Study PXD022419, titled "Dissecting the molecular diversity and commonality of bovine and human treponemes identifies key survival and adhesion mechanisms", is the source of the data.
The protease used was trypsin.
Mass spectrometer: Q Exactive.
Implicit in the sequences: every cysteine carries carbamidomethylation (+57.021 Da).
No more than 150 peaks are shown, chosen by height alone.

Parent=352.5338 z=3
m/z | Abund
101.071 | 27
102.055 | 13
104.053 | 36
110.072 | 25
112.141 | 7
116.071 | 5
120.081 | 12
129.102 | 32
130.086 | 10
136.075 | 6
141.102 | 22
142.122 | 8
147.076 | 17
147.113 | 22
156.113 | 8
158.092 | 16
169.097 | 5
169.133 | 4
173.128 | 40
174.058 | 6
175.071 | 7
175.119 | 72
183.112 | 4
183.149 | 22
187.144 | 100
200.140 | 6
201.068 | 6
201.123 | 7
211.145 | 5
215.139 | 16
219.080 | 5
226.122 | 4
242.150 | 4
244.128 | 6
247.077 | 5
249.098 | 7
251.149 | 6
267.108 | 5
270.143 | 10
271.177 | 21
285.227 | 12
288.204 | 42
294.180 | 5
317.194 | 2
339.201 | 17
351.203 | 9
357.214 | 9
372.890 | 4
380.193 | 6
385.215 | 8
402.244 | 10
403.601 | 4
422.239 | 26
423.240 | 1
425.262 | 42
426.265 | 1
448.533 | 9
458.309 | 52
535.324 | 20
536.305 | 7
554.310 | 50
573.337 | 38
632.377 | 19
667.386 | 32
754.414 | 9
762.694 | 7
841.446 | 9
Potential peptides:
1. TLSSLEHIR | confident
Modified residues: none | Chemical formula: C45H78N14O15 | Precursor mass error: +2.3 ppm | Explained intensity: 50% | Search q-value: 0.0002 | Measured neutral mass: 1054.580 Da | Order not shown by the fragments: T1-L2
Peak identities:
y1	175.119
y2	288.204
y3	425.262
y4	554.310
y5	667.386
y6	754.414
y7	841.446
b2	215.139
y1-NH3	158.092
y2-NH3	271.177
a2	187.144
internal SS-CO	147.076
internal LS-CO	173.128
internal SS	175.071
internal LS-H2O	183.112
internal LS	201.123
internal EH-H2O	249.098
internal HI	251.149
internal EH	267.108
internal LEH	380.193
immonium E	102.055
immonium H	110.072
y3 iso1	426.265